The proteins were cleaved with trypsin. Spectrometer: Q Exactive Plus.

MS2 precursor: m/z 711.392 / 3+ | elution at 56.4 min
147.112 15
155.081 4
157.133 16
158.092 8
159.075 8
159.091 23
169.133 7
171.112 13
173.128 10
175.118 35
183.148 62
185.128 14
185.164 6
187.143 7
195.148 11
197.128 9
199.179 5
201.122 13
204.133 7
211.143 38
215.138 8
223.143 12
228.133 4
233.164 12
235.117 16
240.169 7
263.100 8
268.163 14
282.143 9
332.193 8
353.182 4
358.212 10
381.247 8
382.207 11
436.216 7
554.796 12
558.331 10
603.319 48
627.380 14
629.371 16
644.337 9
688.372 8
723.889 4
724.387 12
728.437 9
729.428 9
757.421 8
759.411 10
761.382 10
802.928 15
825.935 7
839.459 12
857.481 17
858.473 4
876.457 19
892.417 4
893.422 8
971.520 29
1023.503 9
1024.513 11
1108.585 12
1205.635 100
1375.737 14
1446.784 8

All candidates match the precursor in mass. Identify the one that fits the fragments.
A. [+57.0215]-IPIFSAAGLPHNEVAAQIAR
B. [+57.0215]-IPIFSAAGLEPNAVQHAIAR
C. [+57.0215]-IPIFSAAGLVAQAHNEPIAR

A, namely [+57.0215]-IPIFSAAGLPHNEVAAQIAR. Ion types: b and y; matched: 21 for A, 14 for B and 14 for C.

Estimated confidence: 85%
Fragment matches:
175.12  y(1) +R
558.33  y(5)
629.37  y(6) +A
728.44  y(7) +V
857.48  y(8) +E
971.52  y(9) +N
1108.59  y(10) +H
554.80  y(10)(2+)
1205.64  y(11) +P
603.32  y(11)(2+)
1375.74  y(13) +GL
688.37  y(13)(2+)
1446.78  y(14) +A
723.89  y(14)(2+)
759.41  y(15)(2+) +A
802.93  y(16)(2+) +S
876.46  y(17)(2+) +F
171.11  b(1) +[+57.0215]-I
268.16  b(2) +P
381.25  b(3) +I
757.42  b(7)
158.09  y(1)-NH3
240.17  a(2)
729.43  a(7)
157.13  int. IA-CO
159.08  int. SA
183.15  int. PI-CO
185.13  int. IA
211.14  int. PI
235.12  int. PH
358.21  int. PIF